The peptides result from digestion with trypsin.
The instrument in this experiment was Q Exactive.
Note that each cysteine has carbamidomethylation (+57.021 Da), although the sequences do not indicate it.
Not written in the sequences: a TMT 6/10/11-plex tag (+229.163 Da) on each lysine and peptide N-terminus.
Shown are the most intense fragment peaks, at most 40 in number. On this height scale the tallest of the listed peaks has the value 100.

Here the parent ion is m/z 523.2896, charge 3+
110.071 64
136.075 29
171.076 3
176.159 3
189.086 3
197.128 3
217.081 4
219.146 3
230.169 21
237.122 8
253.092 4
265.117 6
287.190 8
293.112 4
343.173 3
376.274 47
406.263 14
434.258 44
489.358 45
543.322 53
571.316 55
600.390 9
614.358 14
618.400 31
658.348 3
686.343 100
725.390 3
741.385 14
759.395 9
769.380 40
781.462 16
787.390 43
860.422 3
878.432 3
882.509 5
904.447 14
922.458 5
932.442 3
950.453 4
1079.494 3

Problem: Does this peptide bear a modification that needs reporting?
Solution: The answer is no.

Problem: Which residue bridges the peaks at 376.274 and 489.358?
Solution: The residue matching the gap of 113.084 is leucine or isoleucine (L/I), residue mass 113.084.

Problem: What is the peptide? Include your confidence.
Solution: GFHDTYELK [0.99]

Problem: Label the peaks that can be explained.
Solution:
| m/z | ion |
|---|---|
| 110.071 | Imm-H |
| 136.075 | Imm-Y |
| 189.086 | int. DT-CO |
| 217.081 | int. DT |
| 230.169 | tag ion |
| 237.122 | int. TY-CO |
| 253.092 | int. HD |
| 265.117 | int. TY |
| 287.190 | b(1) |
| 293.112 | int. YE |
| 376.274 | y(1) |
| 406.263 | a(2) |
| 434.258 | b(2) |
| 489.358 | y(2) |
| 543.322 | a(3) |
| 571.316 | b(3) |
| 600.390 | y(3)-H2O |
| 618.400 | y(3) |
| 658.348 | a(4) |
| 686.343 | b(4) |
| 759.395 | a(5) |
| 769.380 | b(5)-H2O |
| 781.462 | y(4) |
| 787.390 | b(5) |
| 882.509 | y(5) |
| 922.458 | a(6) |
| 932.442 | b(6)-H2O |
| 950.453 | b(6) |
| 1079.494 | b(7) |